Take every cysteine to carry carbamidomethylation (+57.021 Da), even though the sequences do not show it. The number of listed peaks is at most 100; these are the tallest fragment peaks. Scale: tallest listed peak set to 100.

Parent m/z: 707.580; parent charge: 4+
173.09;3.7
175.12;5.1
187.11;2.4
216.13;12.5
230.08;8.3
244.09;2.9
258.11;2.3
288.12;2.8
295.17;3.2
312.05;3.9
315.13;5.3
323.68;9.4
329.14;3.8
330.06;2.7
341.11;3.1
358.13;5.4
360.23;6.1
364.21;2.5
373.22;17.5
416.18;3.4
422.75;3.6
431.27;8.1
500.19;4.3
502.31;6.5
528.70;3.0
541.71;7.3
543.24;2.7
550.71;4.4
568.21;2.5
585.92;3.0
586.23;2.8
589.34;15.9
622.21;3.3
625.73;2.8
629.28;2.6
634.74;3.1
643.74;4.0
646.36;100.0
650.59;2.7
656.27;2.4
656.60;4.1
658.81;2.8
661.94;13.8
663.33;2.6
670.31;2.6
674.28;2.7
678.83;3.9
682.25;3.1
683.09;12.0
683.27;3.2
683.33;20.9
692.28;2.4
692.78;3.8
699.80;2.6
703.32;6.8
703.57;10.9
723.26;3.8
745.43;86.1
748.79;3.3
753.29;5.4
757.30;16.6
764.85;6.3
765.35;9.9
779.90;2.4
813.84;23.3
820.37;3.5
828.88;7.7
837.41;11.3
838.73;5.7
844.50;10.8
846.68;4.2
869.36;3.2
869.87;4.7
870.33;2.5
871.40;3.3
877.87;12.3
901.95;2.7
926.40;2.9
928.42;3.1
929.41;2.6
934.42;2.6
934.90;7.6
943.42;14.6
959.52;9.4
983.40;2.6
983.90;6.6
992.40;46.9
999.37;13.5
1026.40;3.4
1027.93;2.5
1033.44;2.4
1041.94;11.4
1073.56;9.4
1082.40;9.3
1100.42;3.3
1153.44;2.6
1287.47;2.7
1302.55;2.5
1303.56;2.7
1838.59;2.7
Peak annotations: 175.12 -> y1 +R | 360.23 -> y3 +GK | 431.27 -> y4 +A | 502.31 -> y5 +A | 589.34 -> y6 +S | 295.17 -> y6²⁺ | 646.36 -> y7 +G | 323.68 -> y7²⁺ | 745.43 -> y8 +V | 373.22 -> y8²⁺ | 844.50 -> y9 +V | 422.75 -> y9²⁺ | 959.52 -> y10 +D | 1073.56 -> y11 +N | 779.90 -> y15²⁺ | 837.41 -> y16²⁺ +D | 663.33 -> y18³⁺ +WK | 871.40 -> y24³⁺ | 216.13 -> b2 +SK | 568.21 -> b5 +S[Phospho]NA | 682.25 -> b6 +N | 753.29 -> b7 +A | 1026.40 -> b9 +SW | 692.78 -> b12²⁺ +KDD | 757.30 -> b13²⁺ +E | 813.84 -> b14²⁺ +L | 877.87 -> b15²⁺ +Q | 934.90 -> b16²⁺ +N | 992.40 -> b17²⁺ +D | 661.94 -> b17³⁺ | 1041.94 -> b18²⁺ +V | 364.21 -> y8-H2O²⁺ | 928.42 -> b9-H3PO4 | 764.85 -> b14-H3PO4²⁺ | 828.88 -> b15-H3PO4²⁺ | 869.36 -> b15-NH3²⁺ | 943.42 -> b17-H3PO4²⁺ | 983.40 -> b17-H2O²⁺ | 983.90 -> b17-NH3²⁺ | 683.09 -> prec-H3PO4⁴⁺ | 703.32 -> prec-NH3⁴⁺ | 230.08 -> internal-ND | 329.14 -> internal-NDV | 358.13 -> internal-QND | 683.33 -> prec-H3PO4⁴⁺ M+1 | 703.57 -> prec-NH3⁴⁺ M+1 | 765.35 -> b14-H3PO4²⁺ M+1 | 869.87 -> b15-NH3²⁺ M+1 | 929.41 -> b9-H3PO4 M+1
Suggested sequence: SKS[Phospho]NANASWKDDELQNDVVGSAAGKR (0.90); S[Phospho]KSNANASWKDDELQNDVVGSAAGKR (0.05)
The fragments leave the site open.

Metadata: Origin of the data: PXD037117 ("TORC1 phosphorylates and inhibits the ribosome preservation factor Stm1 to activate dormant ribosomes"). Organisms in this study: Saccharomyces cerevisiae and Homo sapiens. Analysis was carried out on Orbitrap Fusion Lumos.